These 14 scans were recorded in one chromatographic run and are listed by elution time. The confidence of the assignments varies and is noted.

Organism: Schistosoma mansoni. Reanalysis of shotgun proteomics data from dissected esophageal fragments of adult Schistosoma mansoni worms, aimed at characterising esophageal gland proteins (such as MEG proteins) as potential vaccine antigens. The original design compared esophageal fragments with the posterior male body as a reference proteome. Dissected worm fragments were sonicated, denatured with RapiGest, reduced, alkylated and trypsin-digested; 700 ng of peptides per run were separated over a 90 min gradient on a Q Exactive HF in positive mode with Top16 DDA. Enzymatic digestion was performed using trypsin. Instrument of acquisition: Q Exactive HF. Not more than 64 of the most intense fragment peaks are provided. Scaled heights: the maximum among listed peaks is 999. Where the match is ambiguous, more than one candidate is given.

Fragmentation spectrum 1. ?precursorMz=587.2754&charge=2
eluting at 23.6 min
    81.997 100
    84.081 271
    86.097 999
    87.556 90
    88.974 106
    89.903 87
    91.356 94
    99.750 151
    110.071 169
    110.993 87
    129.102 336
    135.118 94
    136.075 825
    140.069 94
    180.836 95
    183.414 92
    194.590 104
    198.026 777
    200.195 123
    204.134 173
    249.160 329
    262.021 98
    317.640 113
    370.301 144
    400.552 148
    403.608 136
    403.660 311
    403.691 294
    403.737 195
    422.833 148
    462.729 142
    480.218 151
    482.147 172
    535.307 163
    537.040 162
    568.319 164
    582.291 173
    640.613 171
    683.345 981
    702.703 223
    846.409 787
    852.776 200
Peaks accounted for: -
ID: no confident match

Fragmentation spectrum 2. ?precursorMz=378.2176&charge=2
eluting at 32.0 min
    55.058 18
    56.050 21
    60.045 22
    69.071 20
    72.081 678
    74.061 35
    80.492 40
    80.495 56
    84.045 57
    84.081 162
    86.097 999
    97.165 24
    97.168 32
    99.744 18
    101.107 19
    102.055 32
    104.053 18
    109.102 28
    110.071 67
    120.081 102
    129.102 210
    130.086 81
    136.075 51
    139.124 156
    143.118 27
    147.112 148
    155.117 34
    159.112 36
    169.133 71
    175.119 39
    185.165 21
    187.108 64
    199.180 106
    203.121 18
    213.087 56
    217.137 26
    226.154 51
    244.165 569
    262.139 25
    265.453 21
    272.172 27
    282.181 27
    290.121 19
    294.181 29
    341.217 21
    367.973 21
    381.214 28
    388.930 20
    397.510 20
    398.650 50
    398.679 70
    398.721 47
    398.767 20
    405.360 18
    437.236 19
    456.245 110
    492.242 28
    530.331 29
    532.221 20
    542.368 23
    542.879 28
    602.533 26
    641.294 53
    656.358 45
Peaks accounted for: y1 +K at 147.11, y2 +P at 244.17, y4 +PD at 456.25, y6 +SL at 656.36, b2 +VS at 187.11, y1-H2O at 129.10, y1-NH3 at 130.09, y2-H2O at 226.15, b3-H2O at 282.18, a2 at 159.11, int(PD) at 213.09, S immonium at 60.05, V immonium at 72.08, K-NH3 immonium at 84.08, L/I immonium at 86.10, K immonium at 101.11
ID: VSLPDPK [fair]

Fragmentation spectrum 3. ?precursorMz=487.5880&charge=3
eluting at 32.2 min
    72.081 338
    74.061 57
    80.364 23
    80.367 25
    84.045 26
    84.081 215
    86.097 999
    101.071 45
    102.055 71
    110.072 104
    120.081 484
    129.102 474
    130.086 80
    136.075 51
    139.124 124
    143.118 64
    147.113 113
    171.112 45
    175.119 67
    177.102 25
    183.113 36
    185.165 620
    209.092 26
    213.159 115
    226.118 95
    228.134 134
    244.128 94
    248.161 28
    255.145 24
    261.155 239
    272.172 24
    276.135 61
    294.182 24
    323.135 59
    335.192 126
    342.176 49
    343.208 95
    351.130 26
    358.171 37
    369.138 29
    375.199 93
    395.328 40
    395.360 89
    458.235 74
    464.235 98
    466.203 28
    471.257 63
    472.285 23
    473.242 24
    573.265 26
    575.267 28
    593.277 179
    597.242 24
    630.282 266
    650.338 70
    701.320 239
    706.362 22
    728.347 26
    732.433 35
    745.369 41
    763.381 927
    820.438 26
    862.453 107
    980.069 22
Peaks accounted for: -
ID: unidentified
Some peaks fit a peptide that may have been co-isolated: LVGIEESTK (2+), giving y1 at 147.11, b2 at 213.16, y2 at 248.16, y3 at 335.19, y4 at 464.24, y5 at 593.28, y6 at 706.36, y7 at 763.38, y8 at 862.45

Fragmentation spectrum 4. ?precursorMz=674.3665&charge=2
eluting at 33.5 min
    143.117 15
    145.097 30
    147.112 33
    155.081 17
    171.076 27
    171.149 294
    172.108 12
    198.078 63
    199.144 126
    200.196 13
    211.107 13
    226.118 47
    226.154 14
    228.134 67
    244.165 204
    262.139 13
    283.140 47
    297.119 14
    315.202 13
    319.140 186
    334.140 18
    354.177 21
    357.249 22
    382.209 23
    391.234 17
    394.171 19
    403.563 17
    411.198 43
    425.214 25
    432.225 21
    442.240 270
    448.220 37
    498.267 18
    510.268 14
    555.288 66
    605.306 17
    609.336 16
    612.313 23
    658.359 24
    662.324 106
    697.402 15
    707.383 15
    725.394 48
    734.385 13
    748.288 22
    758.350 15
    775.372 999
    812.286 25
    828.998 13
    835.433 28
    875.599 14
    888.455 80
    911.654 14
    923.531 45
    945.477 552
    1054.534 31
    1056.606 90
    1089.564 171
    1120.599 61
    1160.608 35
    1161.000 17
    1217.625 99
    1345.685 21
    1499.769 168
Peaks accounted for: y1 +K at 147.11, y6 at 734.39, y7 +T at 835.43, y10 +TAL at 1120.60, b2 +VQ at 228.13, y10-CH4SO at 1056.61, b2-NH3 at 211.11, b4-H2O at 382.21
ID: VQTALTM[+15.9949]NQVVK [tentative]

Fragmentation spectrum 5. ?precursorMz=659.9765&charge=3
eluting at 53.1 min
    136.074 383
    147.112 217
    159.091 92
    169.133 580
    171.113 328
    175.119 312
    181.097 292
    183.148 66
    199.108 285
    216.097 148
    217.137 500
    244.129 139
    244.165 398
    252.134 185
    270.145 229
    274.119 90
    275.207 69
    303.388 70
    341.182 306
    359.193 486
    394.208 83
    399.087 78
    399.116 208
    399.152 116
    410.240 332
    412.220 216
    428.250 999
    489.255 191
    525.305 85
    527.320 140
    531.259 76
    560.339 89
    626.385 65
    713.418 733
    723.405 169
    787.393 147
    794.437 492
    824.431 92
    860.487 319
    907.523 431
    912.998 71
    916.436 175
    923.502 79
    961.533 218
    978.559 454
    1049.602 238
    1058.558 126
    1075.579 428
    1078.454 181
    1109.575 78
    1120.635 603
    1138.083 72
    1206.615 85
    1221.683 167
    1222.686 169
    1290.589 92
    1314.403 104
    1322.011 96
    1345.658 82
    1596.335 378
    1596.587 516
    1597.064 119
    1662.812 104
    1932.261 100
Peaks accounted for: -
ID: no peptide assigned
Some peaks fit a peptide that may have been co-isolated: IMNTFSVVPSPK (2+), giving y1 at 147.11, y2 at 244.17, y4 at 428.25, y5 at 527.32, y6 at 626.39, y7 at 713.42, y8 at 860.49, y9 at 961.53, y10 at 1075.58, y11 at 1206.62

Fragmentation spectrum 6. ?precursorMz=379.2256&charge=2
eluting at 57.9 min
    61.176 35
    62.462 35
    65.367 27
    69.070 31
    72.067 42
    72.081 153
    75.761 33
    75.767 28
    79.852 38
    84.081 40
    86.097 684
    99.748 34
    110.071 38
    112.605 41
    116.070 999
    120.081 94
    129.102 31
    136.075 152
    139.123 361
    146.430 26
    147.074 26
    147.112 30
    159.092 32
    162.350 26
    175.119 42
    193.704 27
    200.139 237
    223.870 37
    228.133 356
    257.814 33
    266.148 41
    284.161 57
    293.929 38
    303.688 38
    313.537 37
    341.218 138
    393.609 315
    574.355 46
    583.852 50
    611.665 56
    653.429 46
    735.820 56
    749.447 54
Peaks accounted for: -
ID: no reliable match

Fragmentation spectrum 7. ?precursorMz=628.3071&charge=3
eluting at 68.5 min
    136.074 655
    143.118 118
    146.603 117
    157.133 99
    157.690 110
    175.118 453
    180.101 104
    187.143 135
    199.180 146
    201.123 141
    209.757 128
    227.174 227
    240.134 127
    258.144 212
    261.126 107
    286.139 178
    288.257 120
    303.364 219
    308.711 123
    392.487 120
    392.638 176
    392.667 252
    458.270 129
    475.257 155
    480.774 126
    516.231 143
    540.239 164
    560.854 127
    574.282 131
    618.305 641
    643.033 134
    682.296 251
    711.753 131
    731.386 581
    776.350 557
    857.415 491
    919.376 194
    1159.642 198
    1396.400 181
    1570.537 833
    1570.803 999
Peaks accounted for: y1 +R at 175.12, y5 at 682.30, b2 +IM[+15.9949] at 261.13, b4 +TI at 475.26, b7 +EGD at 776.35, y4-CH4SO at 458.27, y5-CH4SO at 618.31, y6-CH4SO at 731.39
ID: IM[+15.9949]TIEGDLQAIC[+57.0215]SIM[+15.9949]R [tentative]

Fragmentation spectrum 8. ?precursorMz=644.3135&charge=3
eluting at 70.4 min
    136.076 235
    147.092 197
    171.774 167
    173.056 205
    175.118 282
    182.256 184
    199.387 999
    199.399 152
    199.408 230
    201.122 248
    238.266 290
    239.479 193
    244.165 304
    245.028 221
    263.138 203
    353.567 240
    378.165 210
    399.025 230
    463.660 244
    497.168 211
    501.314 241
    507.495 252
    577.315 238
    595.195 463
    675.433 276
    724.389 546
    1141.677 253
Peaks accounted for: -
ID: no reliable match

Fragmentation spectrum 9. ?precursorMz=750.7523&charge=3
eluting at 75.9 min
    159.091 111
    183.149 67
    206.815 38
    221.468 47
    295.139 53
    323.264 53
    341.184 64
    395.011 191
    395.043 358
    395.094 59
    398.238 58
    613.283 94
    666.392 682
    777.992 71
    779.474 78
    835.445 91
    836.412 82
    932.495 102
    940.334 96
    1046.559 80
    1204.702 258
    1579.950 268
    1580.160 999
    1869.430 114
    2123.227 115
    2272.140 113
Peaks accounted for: y6 at 666.39, y7 +L at 779.47, y11 at 1204.70, b8 at 836.41
ID: QPEIPGDVPIPSQLLPISPPR [tentative]

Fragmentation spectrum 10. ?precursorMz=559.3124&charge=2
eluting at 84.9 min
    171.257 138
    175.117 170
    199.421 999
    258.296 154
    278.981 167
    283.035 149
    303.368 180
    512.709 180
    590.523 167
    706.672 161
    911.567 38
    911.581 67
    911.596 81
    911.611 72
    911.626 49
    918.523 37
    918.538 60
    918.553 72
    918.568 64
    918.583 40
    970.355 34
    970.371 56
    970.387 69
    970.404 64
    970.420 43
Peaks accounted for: -
ID: unknown

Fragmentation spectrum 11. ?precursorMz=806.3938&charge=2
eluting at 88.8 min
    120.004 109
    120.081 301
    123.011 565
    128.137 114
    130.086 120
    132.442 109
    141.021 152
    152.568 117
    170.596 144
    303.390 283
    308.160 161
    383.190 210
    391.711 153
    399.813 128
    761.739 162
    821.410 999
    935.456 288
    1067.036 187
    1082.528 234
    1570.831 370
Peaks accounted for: -
ID: no confident match

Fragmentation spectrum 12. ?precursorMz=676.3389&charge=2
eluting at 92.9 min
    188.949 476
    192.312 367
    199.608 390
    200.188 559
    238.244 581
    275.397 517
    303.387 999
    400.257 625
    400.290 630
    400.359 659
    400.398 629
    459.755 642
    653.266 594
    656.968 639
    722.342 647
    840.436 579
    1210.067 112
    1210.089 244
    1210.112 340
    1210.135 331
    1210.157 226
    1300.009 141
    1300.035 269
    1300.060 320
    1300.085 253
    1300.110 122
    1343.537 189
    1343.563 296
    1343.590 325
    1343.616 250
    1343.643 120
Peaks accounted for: -
ID: none found

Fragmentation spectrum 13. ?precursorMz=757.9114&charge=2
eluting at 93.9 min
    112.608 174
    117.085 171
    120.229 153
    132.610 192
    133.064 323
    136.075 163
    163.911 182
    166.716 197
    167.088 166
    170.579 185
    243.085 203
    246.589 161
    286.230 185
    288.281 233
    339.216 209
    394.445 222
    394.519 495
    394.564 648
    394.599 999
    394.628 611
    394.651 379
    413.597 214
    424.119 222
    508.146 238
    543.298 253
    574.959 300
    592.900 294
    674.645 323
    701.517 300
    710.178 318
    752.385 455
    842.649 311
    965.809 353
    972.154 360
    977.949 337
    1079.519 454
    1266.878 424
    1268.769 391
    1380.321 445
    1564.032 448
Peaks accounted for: -
ID: none found

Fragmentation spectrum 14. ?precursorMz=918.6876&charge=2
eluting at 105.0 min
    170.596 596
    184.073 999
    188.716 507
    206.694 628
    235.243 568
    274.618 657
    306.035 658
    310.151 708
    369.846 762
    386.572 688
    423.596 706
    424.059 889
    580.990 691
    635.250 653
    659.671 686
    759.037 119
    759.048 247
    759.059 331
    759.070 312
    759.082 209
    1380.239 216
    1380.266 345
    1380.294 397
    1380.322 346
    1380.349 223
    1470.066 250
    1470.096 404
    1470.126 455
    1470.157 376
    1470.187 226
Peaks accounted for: -
ID: no peptide assigned